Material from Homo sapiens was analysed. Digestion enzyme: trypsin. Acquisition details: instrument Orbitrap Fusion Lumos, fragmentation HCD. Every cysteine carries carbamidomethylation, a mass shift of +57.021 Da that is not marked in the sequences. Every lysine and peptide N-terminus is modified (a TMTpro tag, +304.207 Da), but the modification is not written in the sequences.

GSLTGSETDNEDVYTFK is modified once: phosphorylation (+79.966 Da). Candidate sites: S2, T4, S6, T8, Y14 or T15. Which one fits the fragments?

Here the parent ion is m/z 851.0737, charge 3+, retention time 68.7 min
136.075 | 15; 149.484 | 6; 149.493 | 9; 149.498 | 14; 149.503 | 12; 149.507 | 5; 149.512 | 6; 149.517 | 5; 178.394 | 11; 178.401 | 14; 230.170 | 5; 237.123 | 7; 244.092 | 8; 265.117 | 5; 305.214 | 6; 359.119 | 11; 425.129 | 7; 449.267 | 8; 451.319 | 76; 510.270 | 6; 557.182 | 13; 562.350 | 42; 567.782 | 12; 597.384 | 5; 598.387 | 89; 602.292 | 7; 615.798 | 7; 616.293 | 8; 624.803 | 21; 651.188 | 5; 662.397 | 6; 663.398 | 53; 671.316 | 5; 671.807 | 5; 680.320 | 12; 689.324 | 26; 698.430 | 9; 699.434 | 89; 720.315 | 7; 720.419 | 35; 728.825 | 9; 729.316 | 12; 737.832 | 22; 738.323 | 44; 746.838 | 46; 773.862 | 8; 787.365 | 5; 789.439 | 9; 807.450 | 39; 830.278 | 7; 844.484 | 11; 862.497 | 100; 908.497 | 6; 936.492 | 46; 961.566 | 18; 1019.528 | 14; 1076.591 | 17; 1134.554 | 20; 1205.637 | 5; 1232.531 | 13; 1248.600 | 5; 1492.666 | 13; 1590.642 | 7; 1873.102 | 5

The modification is located at T8, i.e. GSLTGSET[Phospho]DNEDVYTFK. Putting the modification on T8 matches b6 at 807.450 and b7 at 936.492; putting it on S6 does not. Modification at T8 explains b4 at 663.398, b6 at 807.450 and b7 at 936.492; modification at T4 does not. The modification must be on T8, not on S2, to fit b3 at 562.350, b4 at 663.398 and b7 at 936.492.

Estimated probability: 99%
Annotated peaks: y1 = 451.319 | y2 = 598.387 | y3 = 699.434 | y4 = 862.497 | y5 = 961.566 | y6 = 1076.591 | y7 = 1205.637 | b2 = 449.267 | b3 = 562.350 | b4 = 663.398 | b5 = 720.419 | b6 = 807.450 | b7 = 936.492 | b9 = 1232.531 | b12 = 1590.642 | y4-18 = 844.484 | b6-18 = 789.439 | b8-98 = 1019.528 | b9-98 = 1134.554 | b10-98 = 1248.600 | b12-98 = 1492.666 | a7 = 908.497 | int YT-28 = 237.123 | int NE = 244.092 | int YT = 265.117 | int DNE = 359.119 | immonium Y = 136.075 | intact tag = 305.214